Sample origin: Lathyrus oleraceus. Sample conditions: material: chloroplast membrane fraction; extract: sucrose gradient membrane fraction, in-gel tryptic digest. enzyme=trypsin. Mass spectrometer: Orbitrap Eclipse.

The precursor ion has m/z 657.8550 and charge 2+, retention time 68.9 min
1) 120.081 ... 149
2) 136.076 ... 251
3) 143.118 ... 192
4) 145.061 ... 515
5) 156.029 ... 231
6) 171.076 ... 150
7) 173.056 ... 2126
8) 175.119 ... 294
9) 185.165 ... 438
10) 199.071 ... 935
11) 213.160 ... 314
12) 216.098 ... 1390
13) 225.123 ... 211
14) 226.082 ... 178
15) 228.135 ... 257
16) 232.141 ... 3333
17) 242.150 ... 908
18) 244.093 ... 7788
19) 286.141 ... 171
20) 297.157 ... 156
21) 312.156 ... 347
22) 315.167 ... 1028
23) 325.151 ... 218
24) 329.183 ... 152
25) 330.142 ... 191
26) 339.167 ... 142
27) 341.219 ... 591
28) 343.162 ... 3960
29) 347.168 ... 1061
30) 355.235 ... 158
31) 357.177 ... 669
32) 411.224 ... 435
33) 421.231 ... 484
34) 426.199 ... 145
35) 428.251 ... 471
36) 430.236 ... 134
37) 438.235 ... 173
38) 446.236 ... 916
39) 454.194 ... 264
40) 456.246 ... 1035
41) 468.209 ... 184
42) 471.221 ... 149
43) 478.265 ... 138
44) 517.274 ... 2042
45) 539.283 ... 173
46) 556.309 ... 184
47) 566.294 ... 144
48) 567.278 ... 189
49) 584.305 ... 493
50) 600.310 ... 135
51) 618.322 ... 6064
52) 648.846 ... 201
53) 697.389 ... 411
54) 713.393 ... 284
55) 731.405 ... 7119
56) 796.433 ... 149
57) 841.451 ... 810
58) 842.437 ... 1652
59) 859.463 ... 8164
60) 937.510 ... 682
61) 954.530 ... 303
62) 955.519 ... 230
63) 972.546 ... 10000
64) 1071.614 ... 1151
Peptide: DGAVLQLTAVDGR (99%)
Modified residues: none
Monoisotopic mass: 1313.6939 Da
Precursor error: +1.2 ppm
Intensity explained: 92%
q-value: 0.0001
Protein match: AAA+ ATPase domain-containing protein (KIW84_050337, A0A9D5A987)
Protein positions: 155-167
Species: Pisum sativum
Observed mass: 1313.695 Da
Order taken from the database: D1-G2
What each peak is:
mz,ion
145.061,a2+
173.056,b2+
175.119,y1+
185.165,internal-VL-CO
213.160,internal-VL
216.098,a3+
226.082,b3-H2O+
228.135,internal-GAV
232.141,y2+
242.150,internal-LQ
244.093,b3+
286.141,internal-AVD
315.167,a4+
325.151,b4-H2O+
330.142,y3-NH3+
341.219,internal-VLQ
343.162,b4+
347.168,y3+
355.235,internal-LQL
421.231,y8-H2O++
428.251,a5+
430.236,y8++
438.235,b5-H2O+
446.236,y4+
456.246,b5+
478.265,y9-NH3++
517.274,y5+
556.309,a6+
566.294,b6-H2O+
567.278,b6-NH3+
584.305,b6+
600.310,y6-H2O+
618.322,y6+
648.846,parent-H2O++
697.389,b7+
713.393,y7-H2O+
731.405,y7+
841.451,y8-H2O+
842.437,y8-NH3+
859.463,y8+
954.530,y9-H2O+
955.519,y9-NH3+
972.546,y9+
1071.614,y10+